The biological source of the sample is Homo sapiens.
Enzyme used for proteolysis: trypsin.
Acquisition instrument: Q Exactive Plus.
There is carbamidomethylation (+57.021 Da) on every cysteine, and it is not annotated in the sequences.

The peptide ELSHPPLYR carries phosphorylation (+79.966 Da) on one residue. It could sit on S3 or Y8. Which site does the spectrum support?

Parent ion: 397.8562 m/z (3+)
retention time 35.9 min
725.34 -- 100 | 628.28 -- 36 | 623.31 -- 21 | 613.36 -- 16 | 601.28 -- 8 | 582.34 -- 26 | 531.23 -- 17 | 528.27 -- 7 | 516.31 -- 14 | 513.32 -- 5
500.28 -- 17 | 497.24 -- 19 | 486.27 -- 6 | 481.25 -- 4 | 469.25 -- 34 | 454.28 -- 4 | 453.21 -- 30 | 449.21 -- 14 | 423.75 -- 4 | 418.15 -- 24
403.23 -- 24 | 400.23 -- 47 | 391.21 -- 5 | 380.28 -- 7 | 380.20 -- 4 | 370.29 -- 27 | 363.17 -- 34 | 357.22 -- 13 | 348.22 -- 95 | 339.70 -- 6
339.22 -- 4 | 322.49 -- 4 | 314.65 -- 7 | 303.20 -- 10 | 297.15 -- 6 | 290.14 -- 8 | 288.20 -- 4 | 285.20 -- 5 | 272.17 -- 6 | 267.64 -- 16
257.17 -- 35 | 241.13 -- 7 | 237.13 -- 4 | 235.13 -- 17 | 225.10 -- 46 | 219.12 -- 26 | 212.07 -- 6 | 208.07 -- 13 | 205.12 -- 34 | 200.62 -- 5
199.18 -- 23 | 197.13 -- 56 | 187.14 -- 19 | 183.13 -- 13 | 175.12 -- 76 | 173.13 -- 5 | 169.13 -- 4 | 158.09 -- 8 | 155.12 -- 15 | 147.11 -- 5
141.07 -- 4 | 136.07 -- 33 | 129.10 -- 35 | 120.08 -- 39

The site turns out to be Y8: ELSHPPLY[+79.9663]R. Agreement with y(5)^2 at 363.17, y(4) at 628.28 and y(5) at 725.34 is found for Y8 but not for S3.

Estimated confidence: very high, 99%
Peak labels:
mz,ion
136.07,imm Y
158.09,y(1)-NH3
175.12,y(1)
314.65,y(4)^2
363.17,y(5)^2
418.15,y(2)
449.21,b(4)-H2O
531.23,y(3)
628.28,y(4)
725.34,y(5)